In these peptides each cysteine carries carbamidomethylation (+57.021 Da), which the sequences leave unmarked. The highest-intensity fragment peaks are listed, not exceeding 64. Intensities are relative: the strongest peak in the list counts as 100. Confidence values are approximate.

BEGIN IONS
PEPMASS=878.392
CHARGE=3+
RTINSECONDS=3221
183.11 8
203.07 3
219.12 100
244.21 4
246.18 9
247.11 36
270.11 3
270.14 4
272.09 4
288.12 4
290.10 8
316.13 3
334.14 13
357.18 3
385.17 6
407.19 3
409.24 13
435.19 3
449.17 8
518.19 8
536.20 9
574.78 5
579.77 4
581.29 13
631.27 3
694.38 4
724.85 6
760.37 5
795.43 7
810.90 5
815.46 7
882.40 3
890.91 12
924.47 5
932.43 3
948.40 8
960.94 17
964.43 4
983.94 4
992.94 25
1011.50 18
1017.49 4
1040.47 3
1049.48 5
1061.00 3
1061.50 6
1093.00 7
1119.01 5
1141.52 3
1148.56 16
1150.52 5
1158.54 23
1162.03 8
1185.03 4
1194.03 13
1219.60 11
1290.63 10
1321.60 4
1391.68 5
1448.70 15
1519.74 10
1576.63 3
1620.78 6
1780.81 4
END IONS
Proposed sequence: M(+15.99)VSDSIGM(+15.99)CTAGTAAHSETIGDYVK
Chance of being right: 0.99
Formula: C107H173N29O42S3
Calculated mass: 2632.1455 Da
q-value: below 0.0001
Protein match: proteasome endopeptidase complex (EHI_024470, C4M0I9)
Residues the ladder does not order: M1-V2, G21-D22, V24-K25
Peaks accounted for: 183.11 b2-CH4SO; 203.07 int SD; 219.12 a2; 246.18 y2; 247.11 b2; 270.14 b3-CH4SO; 272.09 int SDS-H2O; 290.10 int SDS; 316.13 b3-H2O; 334.14 b3; 385.17 b4-CH4SO; 409.24 y3; 435.19 int GDYV; 449.17 b4; 518.19 b5-H2O; 536.20 b5; 574.78 y10++; 581.29 y5; 631.27 b6-H2O; 694.38 y6; 724.85 y14++; 760.37 y15++; 795.43 y7; 810.90 y16++; 882.40 y17-NH3++; 890.91 y17++; 924.47 y8; 932.43 y18-CH4SO++; 960.94 y19-CH4SO++; 964.43 y18++; 983.94 y19-H2O++; 992.94 y19++; 1011.50 y9; 1017.49 y20-CH4SO++; 1040.47 y20-H2O++; 1049.48 y20++; 1061.00 y21-CH4SO++; 1061.50 y21-CH4SO++ 13C; 1093.00 y21++; 1148.56 y10; 1150.52 y22++; 1162.03 y23-CH4SO++; 1185.03 y23-H2O++; 1194.03 y23++; 1219.60 y11; 1290.63 y12; 1391.68 y13; 1448.70 y14; 1519.74 y15; 1620.78 y16; 1780.81 y17

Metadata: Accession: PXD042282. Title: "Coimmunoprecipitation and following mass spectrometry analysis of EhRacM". Source species: Entamoeba histolytica HM-1:IMSS. Experimental condition: strain: HM-1:IMSS; material: trophozoites; genotype: empty vector (pEhEx-HA mock); treatment: DSP crosslinking; medium: BIS medium; extract: anti-HA co-immunoprecipitation eluate. Digestion enzyme: trypsin. Run on Orbitrap Fusion Lumos.